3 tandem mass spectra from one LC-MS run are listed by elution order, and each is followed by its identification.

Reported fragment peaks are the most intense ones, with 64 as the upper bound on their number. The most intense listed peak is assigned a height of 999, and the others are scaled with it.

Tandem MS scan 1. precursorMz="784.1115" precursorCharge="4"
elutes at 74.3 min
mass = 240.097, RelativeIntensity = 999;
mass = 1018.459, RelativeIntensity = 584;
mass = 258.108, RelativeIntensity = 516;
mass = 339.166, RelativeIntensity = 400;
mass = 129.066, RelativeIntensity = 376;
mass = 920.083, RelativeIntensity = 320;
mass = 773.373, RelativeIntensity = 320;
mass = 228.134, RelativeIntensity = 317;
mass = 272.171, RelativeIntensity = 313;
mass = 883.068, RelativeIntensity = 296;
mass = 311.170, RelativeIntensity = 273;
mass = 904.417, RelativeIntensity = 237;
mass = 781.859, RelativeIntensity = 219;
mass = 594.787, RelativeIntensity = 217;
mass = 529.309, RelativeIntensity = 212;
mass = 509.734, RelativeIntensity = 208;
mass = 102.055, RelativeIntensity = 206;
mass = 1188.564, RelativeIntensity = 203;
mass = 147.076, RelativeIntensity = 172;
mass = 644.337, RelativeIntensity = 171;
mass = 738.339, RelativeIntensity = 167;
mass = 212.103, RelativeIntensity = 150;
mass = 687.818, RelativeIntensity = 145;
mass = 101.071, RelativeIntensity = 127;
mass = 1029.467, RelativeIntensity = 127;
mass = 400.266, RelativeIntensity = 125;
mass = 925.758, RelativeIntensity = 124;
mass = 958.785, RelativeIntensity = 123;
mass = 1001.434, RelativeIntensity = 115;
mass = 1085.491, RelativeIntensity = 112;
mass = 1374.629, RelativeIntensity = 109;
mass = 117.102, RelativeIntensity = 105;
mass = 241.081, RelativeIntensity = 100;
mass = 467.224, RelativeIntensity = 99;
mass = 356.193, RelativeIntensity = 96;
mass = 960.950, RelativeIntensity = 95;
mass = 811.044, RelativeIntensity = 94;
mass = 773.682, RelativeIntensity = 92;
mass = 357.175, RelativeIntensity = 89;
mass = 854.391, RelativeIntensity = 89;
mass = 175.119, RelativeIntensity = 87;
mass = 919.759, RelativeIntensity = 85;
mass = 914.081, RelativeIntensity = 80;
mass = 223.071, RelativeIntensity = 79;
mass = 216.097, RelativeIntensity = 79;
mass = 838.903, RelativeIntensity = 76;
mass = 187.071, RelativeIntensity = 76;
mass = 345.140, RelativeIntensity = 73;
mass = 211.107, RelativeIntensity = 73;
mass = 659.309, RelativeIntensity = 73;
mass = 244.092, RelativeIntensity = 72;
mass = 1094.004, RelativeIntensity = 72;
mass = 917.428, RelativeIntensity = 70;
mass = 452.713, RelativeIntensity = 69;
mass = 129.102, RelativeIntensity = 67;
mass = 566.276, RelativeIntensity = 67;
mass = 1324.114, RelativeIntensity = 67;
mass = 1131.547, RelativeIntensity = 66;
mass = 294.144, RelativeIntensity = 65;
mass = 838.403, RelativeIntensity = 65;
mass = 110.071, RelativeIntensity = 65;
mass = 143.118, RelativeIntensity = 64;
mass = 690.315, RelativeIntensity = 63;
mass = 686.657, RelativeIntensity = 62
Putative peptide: EQVQSELMEHSSALSTGEGINMEDEKPR at M+2
Conf.: 0.99
Elemental formula: C127H207N37O51S2
Backbone bonds with an ion: 23 of 27
Observed mass: 3132.417 Da (M+2 peak)
Identified fragments:
mass = 240.097, RelativeIntensity = 999, label = b(2)-H2O;
mass = 1018.459, RelativeIntensity = 584, label = y(8);
mass = 258.108, RelativeIntensity = 516, label = b(2);
mass = 339.166, RelativeIntensity = 400, label = b(3)-H2O;
mass = 129.066, RelativeIntensity = 376, label = unknown;
mass = 920.083, RelativeIntensity = 320, label = unknown;
mass = 773.373, RelativeIntensity = 320, label = y(6);
mass = 228.134, RelativeIntensity = 317, label = int(QV);
mass = 272.171, RelativeIntensity = 313, label = y(2);
mass = 883.068, RelativeIntensity = 296, label = y(24) 3+;
mass = 311.170, RelativeIntensity = 273, label = unknown;
mass = 904.417, RelativeIntensity = 237, label = y(7);
mass = 781.859, RelativeIntensity = 219, label = y(14) 2+;
mass = 594.787, RelativeIntensity = 217, label = y(10) 2+;
mass = 529.309, RelativeIntensity = 212, label = y(4);
mass = 509.734, RelativeIntensity = 208, label = y(8) 2+;
mass = 102.055, RelativeIntensity = 206, label = a(1);
mass = 1188.564, RelativeIntensity = 203, label = y(10);
mass = 147.076, RelativeIntensity = 172, label = unknown;
mass = 644.337, RelativeIntensity = 171, label = y(5);
mass = 738.339, RelativeIntensity = 167, label = y(13) 2+;
mass = 212.103, RelativeIntensity = 150, label = unknown;
mass = 687.818, RelativeIntensity = 145, label = y(12) 2+;
mass = 101.071, RelativeIntensity = 127, label = immonium Q;
mass = 1029.467, RelativeIntensity = 127, label = unknown;
mass = 400.266, RelativeIntensity = 125, label = y(3);
mass = 925.758, RelativeIntensity = 124, label = y(25) 3+;
mass = 958.785, RelativeIntensity = 123, label = y(26) 3+;
mass = 1001.434, RelativeIntensity = 115, label = y(8)-NH3;
mass = 1085.491, RelativeIntensity = 112, label = y(20)-NH3 2+;
mass = 1374.629, RelativeIntensity = 109, label = y(12);
mass = 117.102, RelativeIntensity = 105, label = unknown;
mass = 241.081, RelativeIntensity = 100, label = b(2)-NH3;
mass = 467.224, RelativeIntensity = 99, label = b(4)-H2O;
mass = 356.193, RelativeIntensity = 96, label = int(QVQ);
mass = 960.950, RelativeIntensity = 95, label = y(18) 2+;
mass = 811.044, RelativeIntensity = 94, label = y(22) 3+;
mass = 773.682, RelativeIntensity = 92, label = unknown;
mass = 357.175, RelativeIntensity = 89, label = b(3);
mass = 854.391, RelativeIntensity = 89, label = unknown;
mass = 175.119, RelativeIntensity = 87, label = y(1);
mass = 919.759, RelativeIntensity = 85, label = unknown;
mass = 914.081, RelativeIntensity = 80, label = unknown;
mass = 223.071, RelativeIntensity = 79, label = unknown;
mass = 216.097, RelativeIntensity = 79, label = int(QS);
mass = 838.903, RelativeIntensity = 76, label = y(15) 2+ isotope;
mass = 187.071, RelativeIntensity = 76, label = int(GE);
mass = 345.140, RelativeIntensity = 73, label = int(QSE);
mass = 211.107, RelativeIntensity = 73, label = unknown;
mass = 659.309, RelativeIntensity = 73, label = y(11) 2+;
mass = 244.092, RelativeIntensity = 72, label = int(GEG);
mass = 1094.004, RelativeIntensity = 72, label = y(20) 2+;
mass = 917.428, RelativeIntensity = 70, label = y(17) 2+;
mass = 452.713, RelativeIntensity = 69, label = y(7) 2+;
mass = 129.102, RelativeIntensity = 67, label = unknown;
mass = 566.276, RelativeIntensity = 67, label = y(9) 2+;
mass = 1324.114, RelativeIntensity = 67, label = unknown;
mass = 1131.547, RelativeIntensity = 66, label = y(9);
mass = 294.144, RelativeIntensity = 65, label = unknown;
mass = 838.403, RelativeIntensity = 65, label = y(15) 2+;
mass = 110.071, RelativeIntensity = 65, label = immonium H;
mass = 143.118, RelativeIntensity = 64, label = unknown;
mass = 690.315, RelativeIntensity = 63, label = unknown;
mass = 686.657, RelativeIntensity = 62, label = y(19) 3+

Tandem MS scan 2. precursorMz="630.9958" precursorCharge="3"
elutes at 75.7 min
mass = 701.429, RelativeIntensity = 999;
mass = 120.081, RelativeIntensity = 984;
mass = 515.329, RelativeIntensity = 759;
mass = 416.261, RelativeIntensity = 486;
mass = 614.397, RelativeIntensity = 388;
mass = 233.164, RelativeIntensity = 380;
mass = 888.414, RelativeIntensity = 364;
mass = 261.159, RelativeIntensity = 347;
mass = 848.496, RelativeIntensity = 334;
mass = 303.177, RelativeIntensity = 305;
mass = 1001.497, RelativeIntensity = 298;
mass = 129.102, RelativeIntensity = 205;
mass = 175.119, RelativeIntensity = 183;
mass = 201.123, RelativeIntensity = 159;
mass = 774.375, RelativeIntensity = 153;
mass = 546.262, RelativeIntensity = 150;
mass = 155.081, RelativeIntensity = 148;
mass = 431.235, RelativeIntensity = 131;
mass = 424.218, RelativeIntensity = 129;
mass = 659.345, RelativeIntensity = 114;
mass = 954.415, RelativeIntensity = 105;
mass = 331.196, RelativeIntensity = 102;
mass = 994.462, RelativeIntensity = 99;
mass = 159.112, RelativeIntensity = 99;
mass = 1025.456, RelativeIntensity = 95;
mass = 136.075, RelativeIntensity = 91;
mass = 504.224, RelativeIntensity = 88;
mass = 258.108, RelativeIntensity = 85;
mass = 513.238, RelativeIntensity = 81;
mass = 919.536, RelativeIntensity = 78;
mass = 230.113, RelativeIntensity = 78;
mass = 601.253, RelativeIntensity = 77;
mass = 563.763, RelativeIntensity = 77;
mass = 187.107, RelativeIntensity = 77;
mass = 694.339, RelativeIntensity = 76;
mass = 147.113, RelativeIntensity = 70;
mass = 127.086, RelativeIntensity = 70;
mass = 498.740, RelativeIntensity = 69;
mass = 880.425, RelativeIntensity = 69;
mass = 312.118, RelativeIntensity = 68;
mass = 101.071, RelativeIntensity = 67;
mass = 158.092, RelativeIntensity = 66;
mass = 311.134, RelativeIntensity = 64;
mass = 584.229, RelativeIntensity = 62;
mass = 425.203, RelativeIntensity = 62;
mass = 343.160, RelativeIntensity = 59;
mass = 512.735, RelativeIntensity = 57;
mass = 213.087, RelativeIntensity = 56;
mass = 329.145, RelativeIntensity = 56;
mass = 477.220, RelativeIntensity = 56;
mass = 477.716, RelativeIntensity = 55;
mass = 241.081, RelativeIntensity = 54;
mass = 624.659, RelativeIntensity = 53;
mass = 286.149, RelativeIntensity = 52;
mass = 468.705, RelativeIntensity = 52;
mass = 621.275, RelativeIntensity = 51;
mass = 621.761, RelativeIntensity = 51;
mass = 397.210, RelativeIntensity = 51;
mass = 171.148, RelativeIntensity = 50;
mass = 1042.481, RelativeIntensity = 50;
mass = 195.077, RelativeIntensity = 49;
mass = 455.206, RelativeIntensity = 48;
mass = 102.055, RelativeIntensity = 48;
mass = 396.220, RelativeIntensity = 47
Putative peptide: QEALKDDGNAFSVVIGAR at M+1
Conf.: 0.99
Elemental formula: C81H132N24O28
Backbone bonds with an ion: 10 of 17
Observed mass: 1889.966 Da (M+1 peak)
Identified fragments:
mass = 701.429, RelativeIntensity = 999, label = y(7);
mass = 120.081, RelativeIntensity = 984, label = immonium F;
mass = 515.329, RelativeIntensity = 759, label = y(5);
mass = 416.261, RelativeIntensity = 486, label = y(4);
mass = 614.397, RelativeIntensity = 388, label = y(6);
mass = 233.164, RelativeIntensity = 380, label = unknown;
mass = 888.414, RelativeIntensity = 364, label = unknown;
mass = 261.159, RelativeIntensity = 347, label = unknown;
mass = 848.496, RelativeIntensity = 334, label = y(8);
mass = 303.177, RelativeIntensity = 305, label = y(3);
mass = 1001.497, RelativeIntensity = 298, label = unknown;
mass = 129.102, RelativeIntensity = 205, label = unknown;
mass = 175.119, RelativeIntensity = 183, label = y(1);
mass = 201.123, RelativeIntensity = 159, label = unknown;
mass = 774.375, RelativeIntensity = 153, label = unknown;
mass = 546.262, RelativeIntensity = 150, label = unknown;
mass = 155.081, RelativeIntensity = 148, label = unknown;
mass = 431.235, RelativeIntensity = 131, label = unknown;
mass = 424.218, RelativeIntensity = 129, label = b(4)-H2O;
mass = 659.345, RelativeIntensity = 114, label = unknown;
mass = 954.415, RelativeIntensity = 105, label = b(9)-NH3;
mass = 331.196, RelativeIntensity = 102, label = unknown;
mass = 994.462, RelativeIntensity = 99, label = unknown;
mass = 159.112, RelativeIntensity = 99, label = int(SV-CO);
mass = 1025.456, RelativeIntensity = 95, label = b(10)-NH3;
mass = 136.075, RelativeIntensity = 91, label = unknown;
mass = 504.224, RelativeIntensity = 88, label = unknown;
mass = 258.108, RelativeIntensity = 85, label = b(2);
mass = 513.238, RelativeIntensity = 81, label = b(10)-H2O 2+ isotope;
mass = 919.536, RelativeIntensity = 78, label = y(9);
mass = 230.113, RelativeIntensity = 78, label = a(2);
mass = 601.253, RelativeIntensity = 77, label = unknown;
mass = 563.763, RelativeIntensity = 77, label = unknown;
mass = 187.107, RelativeIntensity = 77, label = int(SV);
mass = 694.339, RelativeIntensity = 76, label = unknown;
mass = 147.113, RelativeIntensity = 70, label = unknown;
mass = 127.086, RelativeIntensity = 70, label = unknown;
mass = 498.740, RelativeIntensity = 69, label = unknown;
mass = 880.425, RelativeIntensity = 69, label = unknown;
mass = 312.118, RelativeIntensity = 68, label = b(3)-NH3;
mass = 101.071, RelativeIntensity = 67, label = a(1);
mass = 158.092, RelativeIntensity = 66, label = y(1)-NH3;
mass = 311.134, RelativeIntensity = 64, label = b(3)-H2O;
mass = 584.229, RelativeIntensity = 62, label = unknown;
mass = 425.203, RelativeIntensity = 62, label = b(4)-NH3;
mass = 343.160, RelativeIntensity = 59, label = unknown;
mass = 512.735, RelativeIntensity = 57, label = b(10)-H2O 2+;
mass = 213.087, RelativeIntensity = 56, label = unknown;
mass = 329.145, RelativeIntensity = 56, label = b(3);
mass = 477.220, RelativeIntensity = 56, label = b(9)-H2O 2+;
mass = 477.716, RelativeIntensity = 55, label = b(9)-NH3 2+;
mass = 241.081, RelativeIntensity = 54, label = b(2)-NH3;
mass = 624.659, RelativeIntensity = 53, label = parent-H2O 3+;
mass = 286.149, RelativeIntensity = 52, label = y(3)-NH3;
mass = 468.705, RelativeIntensity = 52, label = unknown;
mass = 621.275, RelativeIntensity = 51, label = unknown;
mass = 621.761, RelativeIntensity = 51, label = unknown;
mass = 397.210, RelativeIntensity = 51, label = unknown;
mass = 171.148, RelativeIntensity = 50, label = unknown;
mass = 1042.481, RelativeIntensity = 50, label = b(10);
mass = 195.077, RelativeIntensity = 49, label = unknown;
mass = 455.206, RelativeIntensity = 48, label = unknown;
mass = 102.055, RelativeIntensity = 48, label = immonium E;
mass = 396.220, RelativeIntensity = 47, label = unknown

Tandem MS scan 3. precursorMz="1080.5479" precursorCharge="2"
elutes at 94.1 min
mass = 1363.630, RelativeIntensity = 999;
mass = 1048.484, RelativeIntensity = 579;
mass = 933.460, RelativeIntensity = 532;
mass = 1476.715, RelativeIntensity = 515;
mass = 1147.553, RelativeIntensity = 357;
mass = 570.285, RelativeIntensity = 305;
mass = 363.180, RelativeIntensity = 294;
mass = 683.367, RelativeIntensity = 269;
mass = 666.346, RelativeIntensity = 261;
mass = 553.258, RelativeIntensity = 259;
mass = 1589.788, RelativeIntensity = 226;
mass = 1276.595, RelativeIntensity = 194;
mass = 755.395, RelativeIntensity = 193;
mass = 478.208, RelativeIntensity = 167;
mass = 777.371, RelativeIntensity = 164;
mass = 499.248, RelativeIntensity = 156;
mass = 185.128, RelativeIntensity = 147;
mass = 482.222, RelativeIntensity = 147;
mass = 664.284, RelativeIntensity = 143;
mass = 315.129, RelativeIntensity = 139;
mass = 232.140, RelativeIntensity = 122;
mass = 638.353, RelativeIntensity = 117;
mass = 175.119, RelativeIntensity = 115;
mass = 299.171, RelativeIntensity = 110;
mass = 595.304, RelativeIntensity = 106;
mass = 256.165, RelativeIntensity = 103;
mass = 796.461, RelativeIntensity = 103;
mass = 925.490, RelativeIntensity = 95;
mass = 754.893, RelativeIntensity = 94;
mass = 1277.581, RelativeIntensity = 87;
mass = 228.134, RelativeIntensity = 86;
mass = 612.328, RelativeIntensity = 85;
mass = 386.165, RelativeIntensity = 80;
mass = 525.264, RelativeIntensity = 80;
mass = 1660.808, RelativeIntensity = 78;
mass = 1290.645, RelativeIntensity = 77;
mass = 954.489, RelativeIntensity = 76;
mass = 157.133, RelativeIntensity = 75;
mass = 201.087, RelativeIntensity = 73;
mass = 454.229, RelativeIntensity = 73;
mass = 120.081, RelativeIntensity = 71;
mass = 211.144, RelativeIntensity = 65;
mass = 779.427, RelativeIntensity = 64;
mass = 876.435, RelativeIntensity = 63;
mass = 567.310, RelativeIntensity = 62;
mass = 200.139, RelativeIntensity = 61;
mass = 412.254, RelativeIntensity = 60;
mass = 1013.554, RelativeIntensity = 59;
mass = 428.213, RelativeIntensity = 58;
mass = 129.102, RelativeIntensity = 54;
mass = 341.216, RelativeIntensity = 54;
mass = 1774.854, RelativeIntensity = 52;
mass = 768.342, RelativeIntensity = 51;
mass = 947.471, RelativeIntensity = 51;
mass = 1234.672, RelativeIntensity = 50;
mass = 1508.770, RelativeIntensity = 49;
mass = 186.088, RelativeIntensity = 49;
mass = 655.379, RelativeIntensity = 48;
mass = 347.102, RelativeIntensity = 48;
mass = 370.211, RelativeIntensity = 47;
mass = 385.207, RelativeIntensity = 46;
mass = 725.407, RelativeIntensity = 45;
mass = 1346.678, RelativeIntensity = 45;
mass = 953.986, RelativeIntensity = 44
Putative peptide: ALAENALISEVN(deam)GVLWDMGR at M+1
Conf.: 0.90
Elemental formula: C94H151N25O31S
Backbone bonds with an ion: 18 of 19
Observed mass: 2159.081 Da (M+1 peak)
Identified fragments:
mass = 1363.630, RelativeIntensity = 999, label = y(12);
mass = 1048.484, RelativeIntensity = 579, label = y(9);
mass = 933.460, RelativeIntensity = 532, label = y(8);
mass = 1476.715, RelativeIntensity = 515, label = y(13);
mass = 1147.553, RelativeIntensity = 357, label = y(10);
mass = 570.285, RelativeIntensity = 305, label = b(6);
mass = 363.180, RelativeIntensity = 294, label = y(3);
mass = 683.367, RelativeIntensity = 269, label = b(7);
mass = 666.346, RelativeIntensity = 261, label = b(7)-NH3;
mass = 553.258, RelativeIntensity = 259, label = b(6)-NH3;
mass = 1589.788, RelativeIntensity = 226, label = y(14);
mass = 1276.595, RelativeIntensity = 194, label = y(11);
mass = 755.395, RelativeIntensity = 193, label = unknown;
mass = 478.208, RelativeIntensity = 167, label = y(4);
mass = 777.371, RelativeIntensity = 164, label = y(6);
mass = 499.248, RelativeIntensity = 156, label = b(5);
mass = 185.128, RelativeIntensity = 147, label = b(2);
mass = 482.222, RelativeIntensity = 147, label = b(5)-NH3;
mass = 664.284, RelativeIntensity = 143, label = y(5);
mass = 315.129, RelativeIntensity = 139, label = int(AEN);
mass = 232.140, RelativeIntensity = 122, label = y(2);
mass = 638.353, RelativeIntensity = 117, label = unknown;
mass = 175.119, RelativeIntensity = 115, label = y(1);
mass = 299.171, RelativeIntensity = 110, label = int(NAL);
mass = 595.304, RelativeIntensity = 106, label = unknown;
mass = 256.165, RelativeIntensity = 103, label = b(3);
mass = 796.461, RelativeIntensity = 103, label = b(8);
mass = 925.490, RelativeIntensity = 95, label = unknown;
mass = 754.893, RelativeIntensity = 94, label = unknown;
mass = 1277.581, RelativeIntensity = 87, label = unknown;
mass = 228.134, RelativeIntensity = 86, label = unknown;
mass = 612.328, RelativeIntensity = 85, label = unknown;
mass = 386.165, RelativeIntensity = 80, label = int(AENA);
mass = 525.264, RelativeIntensity = 80, label = unknown;
mass = 1660.808, RelativeIntensity = 78, label = y(15);
mass = 1290.645, RelativeIntensity = 77, label = unknown;
mass = 954.489, RelativeIntensity = 76, label = unknown;
mass = 157.133, RelativeIntensity = 75, label = a(2);
mass = 201.087, RelativeIntensity = 73, label = int(AE);
mass = 454.229, RelativeIntensity = 73, label = unknown;
mass = 120.081, RelativeIntensity = 71, label = unknown;
mass = 211.144, RelativeIntensity = 65, label = unknown;
mass = 779.427, RelativeIntensity = 64, label = b(8)-NH3;
mass = 876.435, RelativeIntensity = 63, label = y(7);
mass = 567.310, RelativeIntensity = 62, label = unknown;
mass = 200.139, RelativeIntensity = 61, label = unknown;
mass = 412.254, RelativeIntensity = 60, label = int(NALI);
mass = 1013.554, RelativeIntensity = 59, label = unknown;
mass = 428.213, RelativeIntensity = 58, label = int(LAEN);
mass = 129.102, RelativeIntensity = 54, label = unknown;
mass = 341.216, RelativeIntensity = 54, label = unknown;
mass = 1774.854, RelativeIntensity = 52, label = y(16);
mass = 768.342, RelativeIntensity = 51, label = unknown;
mass = 947.471, RelativeIntensity = 51, label = unknown;
mass = 1234.672, RelativeIntensity = 50, label = unknown;
mass = 1508.770, RelativeIntensity = 49, label = unknown;
mass = 186.088, RelativeIntensity = 49, label = int(NA);
mass = 655.379, RelativeIntensity = 48, label = a(7);
mass = 347.102, RelativeIntensity = 48, label = unknown;
mass = 370.211, RelativeIntensity = 47, label = unknown;
mass = 385.207, RelativeIntensity = 46, label = b(4);
mass = 725.407, RelativeIntensity = 45, label = unknown;
mass = 1346.678, RelativeIntensity = 45, label = unknown;
mass = 953.986, RelativeIntensity = 44, label = unknown

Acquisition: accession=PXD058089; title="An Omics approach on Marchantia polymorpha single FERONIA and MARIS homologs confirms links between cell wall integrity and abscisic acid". The sample is from Marchantia polymorpha. Sample details: run type: fraction series; material: thallus with rhizoids; pooled conditions: Tak-1, Tak-2, Mpfer-1, Mpmri-1; extract: strong cation exchange fractionation; fraction: SCX fraction 7. Protease used: trypsin. These are HCD spectra acquired on Q Exactive Plus.